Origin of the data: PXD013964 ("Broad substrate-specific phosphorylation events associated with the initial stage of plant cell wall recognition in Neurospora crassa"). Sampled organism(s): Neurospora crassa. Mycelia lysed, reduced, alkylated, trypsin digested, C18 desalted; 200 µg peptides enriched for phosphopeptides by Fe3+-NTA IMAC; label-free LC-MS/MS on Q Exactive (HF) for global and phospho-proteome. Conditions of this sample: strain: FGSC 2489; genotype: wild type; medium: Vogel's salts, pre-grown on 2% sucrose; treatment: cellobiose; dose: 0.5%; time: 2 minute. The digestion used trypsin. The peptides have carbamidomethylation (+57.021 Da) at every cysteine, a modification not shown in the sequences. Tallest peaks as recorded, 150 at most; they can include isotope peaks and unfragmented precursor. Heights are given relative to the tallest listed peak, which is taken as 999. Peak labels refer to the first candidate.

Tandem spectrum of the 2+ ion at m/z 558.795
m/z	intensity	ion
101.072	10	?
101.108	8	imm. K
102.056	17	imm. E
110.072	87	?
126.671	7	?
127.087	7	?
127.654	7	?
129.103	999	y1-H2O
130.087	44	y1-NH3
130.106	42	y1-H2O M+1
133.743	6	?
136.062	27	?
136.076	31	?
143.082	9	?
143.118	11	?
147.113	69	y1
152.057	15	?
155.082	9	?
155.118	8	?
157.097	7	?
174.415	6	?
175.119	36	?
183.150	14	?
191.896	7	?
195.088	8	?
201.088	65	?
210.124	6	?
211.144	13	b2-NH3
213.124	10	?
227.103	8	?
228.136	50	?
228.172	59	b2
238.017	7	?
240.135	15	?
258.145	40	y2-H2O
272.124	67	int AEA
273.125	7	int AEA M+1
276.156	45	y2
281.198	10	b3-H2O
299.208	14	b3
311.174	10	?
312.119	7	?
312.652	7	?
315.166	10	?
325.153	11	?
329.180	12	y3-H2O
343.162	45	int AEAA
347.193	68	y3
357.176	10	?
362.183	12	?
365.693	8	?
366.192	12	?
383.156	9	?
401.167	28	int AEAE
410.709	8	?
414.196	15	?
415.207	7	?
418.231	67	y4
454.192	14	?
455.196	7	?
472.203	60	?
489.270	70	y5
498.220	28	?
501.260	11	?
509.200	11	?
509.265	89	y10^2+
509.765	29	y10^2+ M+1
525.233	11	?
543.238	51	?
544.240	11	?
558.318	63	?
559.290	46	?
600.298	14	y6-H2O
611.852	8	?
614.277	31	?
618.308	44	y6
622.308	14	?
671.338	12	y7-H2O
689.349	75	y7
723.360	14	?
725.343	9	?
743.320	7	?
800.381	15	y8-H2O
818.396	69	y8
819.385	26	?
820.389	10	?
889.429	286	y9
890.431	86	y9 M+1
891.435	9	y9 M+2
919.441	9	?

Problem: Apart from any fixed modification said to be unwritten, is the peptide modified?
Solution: No reportable modification.

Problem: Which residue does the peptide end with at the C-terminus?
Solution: Residue: lysine (K).

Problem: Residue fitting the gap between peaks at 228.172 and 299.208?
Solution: Subtraction gives 71.036, which matches the residue mass of alanine (A) (71.037).

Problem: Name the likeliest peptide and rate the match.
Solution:
1. VKAEAEAAAEK (very strong)

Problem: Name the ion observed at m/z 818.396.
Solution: The peak at m/z 818.396 is the ion y8, which here means the last 8 residues (EAEAAAEK), charge 1+.

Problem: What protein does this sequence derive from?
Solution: Uncharacterized protein (NCU06915, Q7S3D8), residues 140 to 150.

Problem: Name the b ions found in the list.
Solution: b2 and b3.